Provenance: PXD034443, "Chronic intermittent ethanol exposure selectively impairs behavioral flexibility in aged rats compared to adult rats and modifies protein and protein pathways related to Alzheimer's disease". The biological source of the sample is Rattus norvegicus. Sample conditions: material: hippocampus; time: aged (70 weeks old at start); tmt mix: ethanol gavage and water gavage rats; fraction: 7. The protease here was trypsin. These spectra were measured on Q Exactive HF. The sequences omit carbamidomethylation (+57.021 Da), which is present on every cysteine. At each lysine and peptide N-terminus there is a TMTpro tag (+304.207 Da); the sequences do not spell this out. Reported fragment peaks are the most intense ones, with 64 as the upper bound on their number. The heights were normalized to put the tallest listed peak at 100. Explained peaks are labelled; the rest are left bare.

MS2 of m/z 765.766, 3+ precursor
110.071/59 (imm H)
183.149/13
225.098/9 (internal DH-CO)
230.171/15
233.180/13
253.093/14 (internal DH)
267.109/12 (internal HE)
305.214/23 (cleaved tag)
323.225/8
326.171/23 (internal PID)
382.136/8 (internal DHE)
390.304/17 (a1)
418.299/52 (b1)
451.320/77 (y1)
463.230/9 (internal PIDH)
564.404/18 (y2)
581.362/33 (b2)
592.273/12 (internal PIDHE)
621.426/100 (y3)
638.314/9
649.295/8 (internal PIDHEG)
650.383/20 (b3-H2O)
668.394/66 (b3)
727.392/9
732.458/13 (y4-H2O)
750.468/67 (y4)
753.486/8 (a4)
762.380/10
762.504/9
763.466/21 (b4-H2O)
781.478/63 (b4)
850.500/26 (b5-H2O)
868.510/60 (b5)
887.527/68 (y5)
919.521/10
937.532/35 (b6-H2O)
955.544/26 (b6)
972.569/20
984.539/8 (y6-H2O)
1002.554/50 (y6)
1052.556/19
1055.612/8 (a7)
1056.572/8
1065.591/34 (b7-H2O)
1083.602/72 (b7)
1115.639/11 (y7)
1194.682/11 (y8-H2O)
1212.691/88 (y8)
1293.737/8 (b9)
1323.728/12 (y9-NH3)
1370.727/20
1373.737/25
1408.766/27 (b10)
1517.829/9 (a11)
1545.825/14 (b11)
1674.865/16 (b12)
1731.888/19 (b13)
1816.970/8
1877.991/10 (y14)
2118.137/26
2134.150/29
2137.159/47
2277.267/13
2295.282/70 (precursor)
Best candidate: IYSLSSQPIDHEGIK (prob. 0.99)
Elemental formula: C91[13C]14H169N21[15N]4O31
Monoisotopic mass: 2294.2767 Da
Bonds covered: 14 of 14
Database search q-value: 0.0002
Species: Rattus norvegicus
Neutral mass: 2294.276 Da
Residues the ladder does not order: none